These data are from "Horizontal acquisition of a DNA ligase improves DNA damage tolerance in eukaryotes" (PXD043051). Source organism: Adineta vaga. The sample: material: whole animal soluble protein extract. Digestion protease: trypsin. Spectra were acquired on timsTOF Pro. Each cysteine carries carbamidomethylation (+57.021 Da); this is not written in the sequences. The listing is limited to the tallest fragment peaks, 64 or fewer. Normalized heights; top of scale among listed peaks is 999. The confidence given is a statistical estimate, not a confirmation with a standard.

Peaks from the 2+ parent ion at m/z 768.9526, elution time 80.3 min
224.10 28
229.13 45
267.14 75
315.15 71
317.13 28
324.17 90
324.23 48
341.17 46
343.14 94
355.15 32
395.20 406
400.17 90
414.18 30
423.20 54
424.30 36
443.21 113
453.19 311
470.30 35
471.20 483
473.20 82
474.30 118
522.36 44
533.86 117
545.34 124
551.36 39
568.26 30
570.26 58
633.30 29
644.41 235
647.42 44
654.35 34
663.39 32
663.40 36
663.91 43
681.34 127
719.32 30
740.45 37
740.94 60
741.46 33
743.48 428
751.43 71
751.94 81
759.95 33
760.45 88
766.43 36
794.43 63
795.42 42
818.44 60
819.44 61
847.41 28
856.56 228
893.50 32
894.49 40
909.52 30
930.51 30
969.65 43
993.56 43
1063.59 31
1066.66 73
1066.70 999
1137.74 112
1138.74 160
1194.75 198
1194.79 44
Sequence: GPGMGAPLIVVATVVR
Estimated probability: 99%
Next best: none
Chemical formula: C69H121N19O18S
Monoisotopic mass: 1535.8858 Da
Precursor mass error: +3.2 ppm
Explained intensity: 69%
Bond coverage: 11 of 15
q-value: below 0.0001
Observed mass: 1535.891 Da
Peak assignments:
224.10 28 unknown
229.13 45 unknown
267.14 75 unknown
315.15 71 a4
317.13 28 internal GMGA
324.17 90 unknown
324.23 48 internal PLI
341.17 46 unknown
343.14 94 b4
355.15 32 unknown
395.20 406 unknown
400.17 90 b5
414.18 30 internal PGMGA
423.20 54 unknown
424.30 36 unknown
443.21 113 a6
453.19 311 b6-H2O
470.30 35 unknown
471.20 483 b6
473.20 82 unknown
474.30 118 y4
522.36 44 internal PLIVV
533.86 117 y10++
545.34 124 y5
551.36 39 unknown
568.26 30 b7
570.26 58 unknown
633.30 29 unknown
644.41 235 y6
647.42 44 unknown
654.35 34 unknown
663.39 32 unknown
663.40 36 y13++
663.91 43 y13++ iso1
681.34 127 b8
719.32 30 unknown
740.45 37 y15++
740.94 60 y15++ iso1
741.46 33 unknown
743.48 428 y7
751.43 71 unknown
751.94 81 unknown
759.95 33 precursor-H2O++
760.45 88 precursor-NH3++
766.43 36 a9
794.43 63 b9
795.42 42 unknown
818.44 60 unknown
819.44 61 unknown
847.41 28 unknown
856.56 228 y8
893.50 32 b10
894.49 40 unknown
909.52 30 unknown
930.51 30 unknown
969.65 43 y9
993.56 43 unknown
1063.59 31 b12
1066.66 73 unknown
1066.70 999 y10
1137.74 112 y11
1138.74 160 unknown
1194.75 198 y12
1194.79 44 unknown